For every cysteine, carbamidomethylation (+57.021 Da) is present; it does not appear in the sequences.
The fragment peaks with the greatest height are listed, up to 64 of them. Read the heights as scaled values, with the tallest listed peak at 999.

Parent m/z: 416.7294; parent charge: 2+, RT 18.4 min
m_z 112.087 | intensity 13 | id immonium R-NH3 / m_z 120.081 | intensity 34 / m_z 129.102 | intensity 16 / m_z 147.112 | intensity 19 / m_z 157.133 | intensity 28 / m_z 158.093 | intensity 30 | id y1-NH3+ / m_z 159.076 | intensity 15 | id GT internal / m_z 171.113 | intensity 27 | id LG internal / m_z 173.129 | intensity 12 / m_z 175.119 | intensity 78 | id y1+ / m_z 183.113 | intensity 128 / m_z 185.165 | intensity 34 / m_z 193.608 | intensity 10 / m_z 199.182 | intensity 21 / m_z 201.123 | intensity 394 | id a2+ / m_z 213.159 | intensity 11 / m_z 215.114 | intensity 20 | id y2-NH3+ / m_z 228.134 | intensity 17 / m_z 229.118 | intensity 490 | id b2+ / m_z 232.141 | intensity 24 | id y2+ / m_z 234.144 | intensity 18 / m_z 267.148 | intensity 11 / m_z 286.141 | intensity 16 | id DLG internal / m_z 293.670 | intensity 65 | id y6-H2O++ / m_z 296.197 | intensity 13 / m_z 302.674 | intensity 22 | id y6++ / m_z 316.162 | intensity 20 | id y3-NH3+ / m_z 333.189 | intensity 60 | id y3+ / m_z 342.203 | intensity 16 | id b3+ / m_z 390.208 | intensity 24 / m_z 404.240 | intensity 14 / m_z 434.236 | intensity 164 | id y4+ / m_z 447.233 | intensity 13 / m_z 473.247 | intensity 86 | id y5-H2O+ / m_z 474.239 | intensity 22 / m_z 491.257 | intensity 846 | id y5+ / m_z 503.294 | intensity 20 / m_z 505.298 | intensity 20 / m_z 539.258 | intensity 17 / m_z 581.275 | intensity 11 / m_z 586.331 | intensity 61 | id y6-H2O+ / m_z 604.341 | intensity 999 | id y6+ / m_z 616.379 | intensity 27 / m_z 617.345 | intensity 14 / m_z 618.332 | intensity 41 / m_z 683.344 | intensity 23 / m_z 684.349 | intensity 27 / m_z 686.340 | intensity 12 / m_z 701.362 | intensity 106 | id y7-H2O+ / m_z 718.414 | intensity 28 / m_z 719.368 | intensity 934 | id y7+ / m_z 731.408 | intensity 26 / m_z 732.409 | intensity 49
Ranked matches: {"IDLGTTGR": "99%"}
Theoretical neutral mass: 831.4450 Da
Explained intensity: 86%
Backbone bonds with an ion: 7 of 7
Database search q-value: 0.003
Protein: RNA-binding protein 39 (RBM39, Q14498)
Protein positions: 349-356
Organism: Homo sapiens
Peptide ends: one end was not made by the enzyme
Order taken from the database: none

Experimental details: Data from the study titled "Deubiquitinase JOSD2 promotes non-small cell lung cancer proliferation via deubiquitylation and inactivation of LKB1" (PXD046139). The sample analysed here came from Homo sapiens. Sample details: material: cell lysate affinity pull-down. Digestion: trypsin. Acquired on Q Exactive Plus with HCD.